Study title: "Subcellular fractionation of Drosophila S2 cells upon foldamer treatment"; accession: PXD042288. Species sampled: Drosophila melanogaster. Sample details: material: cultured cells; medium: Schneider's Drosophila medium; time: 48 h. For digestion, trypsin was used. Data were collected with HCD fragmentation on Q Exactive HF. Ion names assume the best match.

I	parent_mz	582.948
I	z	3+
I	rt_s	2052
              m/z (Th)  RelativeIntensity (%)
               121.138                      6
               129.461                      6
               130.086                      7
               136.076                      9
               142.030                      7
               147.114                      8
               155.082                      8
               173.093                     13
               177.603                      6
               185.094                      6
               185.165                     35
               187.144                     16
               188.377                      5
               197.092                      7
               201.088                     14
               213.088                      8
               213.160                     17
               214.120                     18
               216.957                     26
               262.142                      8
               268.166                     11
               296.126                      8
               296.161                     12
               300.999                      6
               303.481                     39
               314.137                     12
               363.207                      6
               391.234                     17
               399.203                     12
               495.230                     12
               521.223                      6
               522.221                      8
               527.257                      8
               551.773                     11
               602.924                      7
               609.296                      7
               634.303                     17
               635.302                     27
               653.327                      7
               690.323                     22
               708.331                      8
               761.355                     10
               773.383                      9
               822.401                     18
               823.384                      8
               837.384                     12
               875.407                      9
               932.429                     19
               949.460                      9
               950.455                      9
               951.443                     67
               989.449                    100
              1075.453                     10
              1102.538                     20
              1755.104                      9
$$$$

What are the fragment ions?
{"147.114": "y1", "262.142": "y2", "399.203": "y3", "527.257": "y4", "690.323": "y5", "875.407": "y7", "932.429": "y8", "989.449": "y9", "495.230": "y9++", "1102.538": "y10", "551.773": "y10++", "201.088": "b2", "130.086": "y1-NH3", "708.331": "y13-H2O++", "296.161": "b3-H2O", "173.093": "a2", "136.076": "immonium Y"}

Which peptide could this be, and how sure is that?
  EAIETTIGGNAYQHDK: secure

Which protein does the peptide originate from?
Dynein light chain Tctex-type (Dlc90F, Q94524), residues 21 to 36.